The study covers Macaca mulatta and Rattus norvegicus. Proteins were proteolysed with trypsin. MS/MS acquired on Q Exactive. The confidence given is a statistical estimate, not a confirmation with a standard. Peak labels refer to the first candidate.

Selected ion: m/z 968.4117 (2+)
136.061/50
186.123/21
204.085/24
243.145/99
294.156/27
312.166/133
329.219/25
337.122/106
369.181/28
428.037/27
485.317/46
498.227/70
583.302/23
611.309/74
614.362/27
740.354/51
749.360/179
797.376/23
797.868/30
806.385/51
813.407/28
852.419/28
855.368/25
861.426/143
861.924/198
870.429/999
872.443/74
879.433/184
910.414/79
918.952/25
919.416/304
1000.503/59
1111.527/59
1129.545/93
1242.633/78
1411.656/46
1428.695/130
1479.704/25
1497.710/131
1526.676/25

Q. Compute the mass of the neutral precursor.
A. It comes to 1934.809 Da, via (m/z − 1.00728) × 2.

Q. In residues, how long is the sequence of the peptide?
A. 16 amino acid residues.

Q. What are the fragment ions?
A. 243.145 is b3; 312.166 is b4-H3PO4; 329.219 is y3-H3PO4; 369.181 is b5-H3PO4; 485.317 is y4-H3PO4; 498.227 is b6-H3PO4; 583.302 is y4; 611.309 is b7-H3PO4; 614.362 is y5-H3PO4; 740.354 is b8-H3PO4; 872.443 is y7-H3PO4; 919.416 is parent-H3PO4²⁺; 1000.503 is y8-H3PO4; 1129.545 is y9-H3PO4; 1242.633 is y10-H3PO4; 1411.656 is b13-H3PO4; 1428.695 is y12-H3PO4; 1526.676 is y12

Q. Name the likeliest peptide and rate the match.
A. GGKS(+79.97)GELEQEEERLS(+79.97)K (99%)

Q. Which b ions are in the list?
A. b3.